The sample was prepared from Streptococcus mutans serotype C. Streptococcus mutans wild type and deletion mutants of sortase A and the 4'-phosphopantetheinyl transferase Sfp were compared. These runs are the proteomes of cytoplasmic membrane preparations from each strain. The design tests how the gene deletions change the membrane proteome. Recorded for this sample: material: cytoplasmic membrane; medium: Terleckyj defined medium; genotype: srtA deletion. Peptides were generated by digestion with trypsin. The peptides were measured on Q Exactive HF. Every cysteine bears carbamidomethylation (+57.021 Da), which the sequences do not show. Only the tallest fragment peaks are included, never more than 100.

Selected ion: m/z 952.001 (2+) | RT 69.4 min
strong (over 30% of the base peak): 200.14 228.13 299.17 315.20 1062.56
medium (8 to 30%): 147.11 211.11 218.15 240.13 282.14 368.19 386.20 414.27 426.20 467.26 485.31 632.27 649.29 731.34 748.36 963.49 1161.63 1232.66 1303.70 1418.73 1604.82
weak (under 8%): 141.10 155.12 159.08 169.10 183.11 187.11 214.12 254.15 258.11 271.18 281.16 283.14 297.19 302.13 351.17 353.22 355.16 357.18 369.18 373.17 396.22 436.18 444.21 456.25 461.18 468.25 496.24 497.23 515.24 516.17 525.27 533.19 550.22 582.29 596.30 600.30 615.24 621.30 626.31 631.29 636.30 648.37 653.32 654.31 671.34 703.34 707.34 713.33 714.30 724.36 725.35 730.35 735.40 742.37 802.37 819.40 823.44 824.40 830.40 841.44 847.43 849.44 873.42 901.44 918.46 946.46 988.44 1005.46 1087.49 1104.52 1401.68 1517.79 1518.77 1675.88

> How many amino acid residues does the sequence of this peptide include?
19 residues.

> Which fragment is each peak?
141.10 (int. PA-CO); 147.11 (y1); 159.08 (int. AS); 169.10 (int. PA); 187.11 (int. SV); 200.14 (a2); 211.11 (b2-NH3); 214.12 (int. VN); 218.15 (y2); 228.13 (b2); 258.11 (int. DAA); 271.18 (a3); 281.16 (b3-H2O); 282.14 (b3-NH3); 297.19 (y3-H2O); 299.17 (b3); 302.13 (int. SVD); 315.20 (y3); 357.18 (int. VDAA); 368.19 (b4-H2O); 369.18 (b4-NH3); 373.17 (int. ASVD); 386.20 (b4); 414.27 (y4); 436.18 (int. NSYA); 467.26 (b5-H2O); 468.25 (b5-NH3); 485.31 (y5); 582.29 (b6-H2O); 600.30 (b6); 648.37 (y6); 653.32 (b7-H2O); 654.31 (b7-NH3); 671.34 (b7); 724.36 (b8-H2O); 725.35 (b8-NH3); 735.40 (y7); 742.37 (b8); 823.44 (b9-H2O); 841.44 (b9); 849.44 (y8); 946.46 (y9-NH3); 963.49 (y9); 1062.56 (y10); 1161.63 (y11); 1232.66 (y12); 1303.70 (y13); 1418.73 (y14); 1517.79 (y15); 1604.82 (y16); 1675.88 (y17)

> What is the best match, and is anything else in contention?
#1 NLASVDAAVVNNSYAVPAK, 99%

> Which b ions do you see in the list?
b2, b3, b4, b6, b7, b8 and b9.